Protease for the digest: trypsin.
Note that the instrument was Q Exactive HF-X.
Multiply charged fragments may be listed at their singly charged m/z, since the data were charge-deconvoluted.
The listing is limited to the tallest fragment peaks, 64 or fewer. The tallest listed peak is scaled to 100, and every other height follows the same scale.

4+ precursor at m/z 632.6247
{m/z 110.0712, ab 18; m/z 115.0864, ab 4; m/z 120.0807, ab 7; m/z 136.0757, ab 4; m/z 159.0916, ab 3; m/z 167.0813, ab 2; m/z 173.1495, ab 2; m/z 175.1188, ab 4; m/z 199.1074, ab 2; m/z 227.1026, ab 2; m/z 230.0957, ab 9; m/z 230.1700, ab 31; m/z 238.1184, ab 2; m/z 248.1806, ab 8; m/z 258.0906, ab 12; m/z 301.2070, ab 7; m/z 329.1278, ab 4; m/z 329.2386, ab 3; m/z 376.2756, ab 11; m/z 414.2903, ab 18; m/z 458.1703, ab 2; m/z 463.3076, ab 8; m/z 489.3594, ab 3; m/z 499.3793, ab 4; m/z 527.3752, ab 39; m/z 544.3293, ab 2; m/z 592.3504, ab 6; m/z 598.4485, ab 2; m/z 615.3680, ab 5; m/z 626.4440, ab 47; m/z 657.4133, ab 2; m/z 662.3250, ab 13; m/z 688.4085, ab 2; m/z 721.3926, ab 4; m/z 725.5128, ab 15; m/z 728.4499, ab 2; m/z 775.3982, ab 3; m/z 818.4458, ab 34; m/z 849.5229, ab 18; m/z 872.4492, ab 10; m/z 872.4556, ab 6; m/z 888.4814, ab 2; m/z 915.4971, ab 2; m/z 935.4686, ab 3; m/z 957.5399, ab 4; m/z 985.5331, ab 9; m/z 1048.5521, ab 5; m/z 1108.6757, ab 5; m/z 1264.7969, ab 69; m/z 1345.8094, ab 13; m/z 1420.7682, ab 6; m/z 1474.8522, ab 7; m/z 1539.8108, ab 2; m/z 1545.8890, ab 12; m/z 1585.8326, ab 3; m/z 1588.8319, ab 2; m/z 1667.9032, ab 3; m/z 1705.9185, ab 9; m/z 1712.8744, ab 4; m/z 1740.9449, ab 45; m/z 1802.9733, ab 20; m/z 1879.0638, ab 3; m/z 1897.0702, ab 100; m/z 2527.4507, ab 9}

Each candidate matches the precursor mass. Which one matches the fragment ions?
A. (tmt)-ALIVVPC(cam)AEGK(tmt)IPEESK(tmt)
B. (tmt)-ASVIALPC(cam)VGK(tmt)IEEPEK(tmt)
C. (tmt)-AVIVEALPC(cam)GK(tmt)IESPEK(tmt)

Final answer: A, (tmt)-ALIVVPC(cam)AEGK(tmt)IPEESK(tmt). Number of matched b and y ions: 15 for A, 2 for B and 4 for C.

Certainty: almost certain
Fragment assignments: intact tag 230.1700, b1 301.2070, internal-PC(cam)A 329.1278, y1 376.2756, b2 414.2903, internal-PC(cam)AE 458.1703, y2 463.3076, a3 499.3793, b3 527.3752, internal-EGK(tmt) 544.3293, y3 592.3504, a4 598.4485, internal-AEGK(tmt) 615.3680, b4 626.4440, internal-EGK(tmt)I 657.4133, y4 721.3926, b5 725.5128, y5 818.4458, internal-PC(cam)AEGK(tmt) 872.4492, y8 1345.8094, y9 1474.8522, y10 1545.8890, y11 1705.9185, y12 1802.9733